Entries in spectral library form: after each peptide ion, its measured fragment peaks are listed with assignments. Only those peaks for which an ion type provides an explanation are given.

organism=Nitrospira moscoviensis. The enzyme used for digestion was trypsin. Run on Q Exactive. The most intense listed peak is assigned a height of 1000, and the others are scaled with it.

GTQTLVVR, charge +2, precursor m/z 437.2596
[
mz 72.081 abund 771 (imm. V)
mz 74.060 abund 314 (imm. T)
mz 84.045 abund 378 (imm. Q-NH3)
mz 86.097 abund 732 (imm. L/I)
mz 101.071 abund 1000 (imm. Q)
mz 131.081 abund 632 (a2)
mz 141.065 abund 689 (b2-H2O)
mz 158.091 abund 276 (y1-NH3)
mz 159.076 abund 406 (b2)
mz 175.118 abund 968 (y1)
mz 257.159 abund 178 (y2-NH3)
mz 269.123 abund 164 (b3-H2O)
mz 274.186 abund 426 (y2)
mz 349.219 abund 526 (y6-H2O++)
mz 373.254 abund 587 (y3)
mz 486.337 abund 476 (y4)
mz 587.384 abund 782 (y5)
mz 698.416 abund 183 (y6-NH3)
mz 715.444 abund 304 (y6)
]
Match confidence: firm

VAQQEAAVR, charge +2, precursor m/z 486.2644
[
mz 72.081 abund 609 (imm. V)
mz 84.045 abund 159 (imm. E-H2O)
mz 101.071 abund 467 (imm. Q)
mz 112.087 abund 188 (imm. R-NH3)
mz 143.117 abund 367 (a2)
mz 158.092 abund 138 (y1-NH3)
mz 171.112 abund 230 (b2)
mz 175.118 abund 1000 (y1)
mz 200.102 abund 132 (internal AQ)
mz 274.186 abund 95 (y2)
mz 345.223 abund 141 (y3)
mz 392.206 abund 329 (y7-H2O++)
mz 416.260 abund 245 (y4)
mz 545.301 abund 295 (y5)
mz 673.359 abund 349 (y6)
mz 784.391 abund 129 (y7-NH3)
mz 801.410 abund 139 (y7)
mz 872.452 abund 88 (y8)
]
Match confidence: firm

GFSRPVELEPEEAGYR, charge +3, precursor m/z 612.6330
[
mz 136.075 abund 115 (imm. Y)
mz 169.133 abund 108 (internal PV-CO)
mz 175.118 abund 212 (y1)
mz 177.101 abund 161 (a2)
mz 197.128 abund 118 (internal PV)
mz 199.107 abund 244 (internal EP-CO)
mz 227.100 abund 248 (internal EP)
mz 356.141 abund 109 (internal EPE)
mz 395.203 abund 144 (y3)
mz 411.191 abund 437 (y7++)
mz 448.227 abund 173 (b4)
mz 466.239 abund 346 (y4)
mz 577.273 abund 87 (y5-H2O)
mz 595.281 abund 476 (y5)
mz 706.314 abund 88 (y6-H2O)
mz 724.323 abund 345 (y6)
mz 745.396 abund 137 (a7)
mz 773.390 abund 624 (b7)
mz 821.374 abund 1000 (y7)
mz 858.478 abund 138 (a8)
mz 886.474 abund 269 (b8)
mz 987.522 abund 256 (a9)
mz 1015.515 abund 368 (b9)
]
Match confidence: firm

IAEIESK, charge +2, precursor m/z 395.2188
[
mz 84.044 abund 13 (imm. E-H2O)
mz 84.081 abund 30 (imm. K-NH3)
mz 86.096 abund 1000 (imm. L/I)
mz 102.055 abund 36 (imm. E)
mz 129.102 abund 63 (y1-H2O)
mz 130.085 abund 16 (y1-NH3)
mz 147.112 abund 45 (y1)
mz 157.132 abund 172 (a2)
mz 173.091 abund 15 (internal AE-CO)
mz 185.127 abund 90 (b2)
mz 201.086 abund 52 (internal AE)
mz 215.137 abund 35 (internal EI-CO)
mz 216.133 abund 35 (y2-H2O)
mz 225.122 abund 16 (internal EI-H2O)
mz 234.143 abund 172 (y2)
mz 243.132 abund 37 (internal EI)
mz 314.169 abund 35 (b3)
mz 330.164 abund 13 (y6-NH3++)
mz 345.174 abund 73 (y3-H2O)
mz 363.184 abund 51 (y3)
mz 443.210 abund 12 (internal AEIE)
mz 476.268 abund 41 (y4)
mz 587.299 abund 23 (y5-H2O)
mz 605.310 abund 44 (y5)
mz 676.346 abund 81 (y6)
]
Match confidence: firm